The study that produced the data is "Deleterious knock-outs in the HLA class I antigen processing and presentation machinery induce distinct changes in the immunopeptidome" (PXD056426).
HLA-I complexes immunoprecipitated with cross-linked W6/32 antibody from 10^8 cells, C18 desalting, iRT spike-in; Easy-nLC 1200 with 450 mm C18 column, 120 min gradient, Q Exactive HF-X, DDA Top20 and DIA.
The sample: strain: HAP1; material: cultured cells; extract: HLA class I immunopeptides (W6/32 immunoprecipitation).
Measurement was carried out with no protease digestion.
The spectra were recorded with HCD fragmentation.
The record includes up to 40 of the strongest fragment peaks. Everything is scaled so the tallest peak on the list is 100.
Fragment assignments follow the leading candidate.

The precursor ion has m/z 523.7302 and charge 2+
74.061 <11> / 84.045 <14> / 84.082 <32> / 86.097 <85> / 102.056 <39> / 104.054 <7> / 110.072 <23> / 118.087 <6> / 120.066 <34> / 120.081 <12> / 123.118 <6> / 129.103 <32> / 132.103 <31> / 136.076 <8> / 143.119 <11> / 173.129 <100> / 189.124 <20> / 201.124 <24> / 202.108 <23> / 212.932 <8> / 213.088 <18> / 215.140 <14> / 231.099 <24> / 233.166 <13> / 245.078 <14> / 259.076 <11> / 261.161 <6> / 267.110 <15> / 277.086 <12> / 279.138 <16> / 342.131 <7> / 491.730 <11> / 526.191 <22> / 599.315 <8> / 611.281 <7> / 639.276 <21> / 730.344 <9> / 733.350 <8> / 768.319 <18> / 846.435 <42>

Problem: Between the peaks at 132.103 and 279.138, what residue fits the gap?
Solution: Taking the difference yields 147.035, in agreement with methionine (M) with oxidation, residue mass 147.035.

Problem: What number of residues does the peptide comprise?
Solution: Number of residues: 9.

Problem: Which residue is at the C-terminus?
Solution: The residue is leucine or isoleucine (L/I).

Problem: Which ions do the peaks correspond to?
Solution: 132.10 [y1 +L], 279.14 [y2 +M[Oxidation]], 267.11 [b2 +HE], 526.19 [b5 +GSD], 639.28 [b6 +I], 768.32 [b7 +E], 215.14 [y2-CH4SO], 611.28 [a6], 491.73 [precursor-CH4SO(2+)], 84.05 [Imm-E-H2O], 86.10 [Imm-L/I], 102.06 [Imm-E], 104.05 [Imm-M], 110.07 [Imm-H]

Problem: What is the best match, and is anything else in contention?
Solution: HEGSDIEM[Oxidation]L - 99%

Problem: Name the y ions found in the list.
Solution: y1 and y2.